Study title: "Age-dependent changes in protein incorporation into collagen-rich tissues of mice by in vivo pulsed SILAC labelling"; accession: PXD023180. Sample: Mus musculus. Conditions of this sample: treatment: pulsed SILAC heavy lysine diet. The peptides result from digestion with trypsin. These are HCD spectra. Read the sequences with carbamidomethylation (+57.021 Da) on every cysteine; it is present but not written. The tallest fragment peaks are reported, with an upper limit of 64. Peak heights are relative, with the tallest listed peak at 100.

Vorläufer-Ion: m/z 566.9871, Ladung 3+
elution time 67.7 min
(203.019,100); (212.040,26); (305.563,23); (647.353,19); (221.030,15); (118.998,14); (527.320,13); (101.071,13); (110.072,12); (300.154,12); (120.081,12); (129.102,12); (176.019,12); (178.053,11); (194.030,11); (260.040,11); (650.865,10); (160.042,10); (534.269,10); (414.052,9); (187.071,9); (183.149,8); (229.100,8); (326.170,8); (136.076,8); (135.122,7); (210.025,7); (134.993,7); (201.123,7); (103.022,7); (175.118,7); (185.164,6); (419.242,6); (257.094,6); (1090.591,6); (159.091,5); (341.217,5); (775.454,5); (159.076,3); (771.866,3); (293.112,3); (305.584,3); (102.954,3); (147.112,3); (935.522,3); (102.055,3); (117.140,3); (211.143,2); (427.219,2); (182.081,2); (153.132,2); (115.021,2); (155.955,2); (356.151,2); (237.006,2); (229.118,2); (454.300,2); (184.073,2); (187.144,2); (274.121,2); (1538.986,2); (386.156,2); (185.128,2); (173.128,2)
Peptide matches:
1. KGELVPLDTVLDMLR	0.90
PTMs: none; Error: +0.5 ppm; Backbone bonds with an ion: 5 of 14; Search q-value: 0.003; Protein's organism: Mus musculus; Precursor neutral mass: 1697.939 Da; Specificity: one end was not made by the enzyme; Residues the ladder does not order: K1-V5, P6-V10, M13-L14
Fragment ions:
102.055 → Imm-E
175.118 → y1
419.242 → y3
527.320 → b5
534.269 → y4
647.353 → y5
935.522 → b9-H2O